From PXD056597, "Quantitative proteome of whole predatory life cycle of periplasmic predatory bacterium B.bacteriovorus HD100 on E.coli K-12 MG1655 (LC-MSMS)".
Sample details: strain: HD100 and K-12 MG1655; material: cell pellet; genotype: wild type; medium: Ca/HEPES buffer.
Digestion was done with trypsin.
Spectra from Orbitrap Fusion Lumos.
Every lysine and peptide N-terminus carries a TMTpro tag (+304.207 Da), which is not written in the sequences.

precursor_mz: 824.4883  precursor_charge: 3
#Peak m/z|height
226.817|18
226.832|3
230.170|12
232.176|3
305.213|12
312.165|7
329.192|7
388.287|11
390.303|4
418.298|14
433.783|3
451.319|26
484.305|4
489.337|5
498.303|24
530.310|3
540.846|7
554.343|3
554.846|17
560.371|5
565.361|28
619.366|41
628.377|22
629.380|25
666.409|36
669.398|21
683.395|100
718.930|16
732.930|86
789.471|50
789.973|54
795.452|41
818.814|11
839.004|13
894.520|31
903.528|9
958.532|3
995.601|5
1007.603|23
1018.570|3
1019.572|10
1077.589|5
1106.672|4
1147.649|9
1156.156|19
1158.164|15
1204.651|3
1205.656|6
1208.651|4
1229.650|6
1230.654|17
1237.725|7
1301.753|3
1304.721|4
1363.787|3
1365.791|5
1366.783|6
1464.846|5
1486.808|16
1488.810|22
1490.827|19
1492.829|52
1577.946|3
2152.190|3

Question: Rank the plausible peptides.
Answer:
* KEEIEQVLVETNK, probability 99%

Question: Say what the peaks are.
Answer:
whole tag	305.213
b2++	433.783
y1+	451.319
b3++	498.303
b4++	554.846
y2+	565.361
b5++	619.366
y3+	666.409
b6++	683.395
b7++	732.930
b8++	789.471
b8++ isotope	789.973
y4+	795.452
prec-NH3+++	818.814
b9++	839.004
y5+	894.520
b10++	903.528
b3+	995.601
y6+	1007.603
y7+	1106.672
b5+	1237.725
b6+	1365.791
b6+ isotope	1366.783
b7+	1464.846
b8+	1577.946
Probably mixed in: LAAETIDVSLPGR, charge 2, m/z 823.47; its peaks: y3+ 329.192, b2+ 489.337, b3+ 560.371, y6+ 628.377, b7+ 1018.570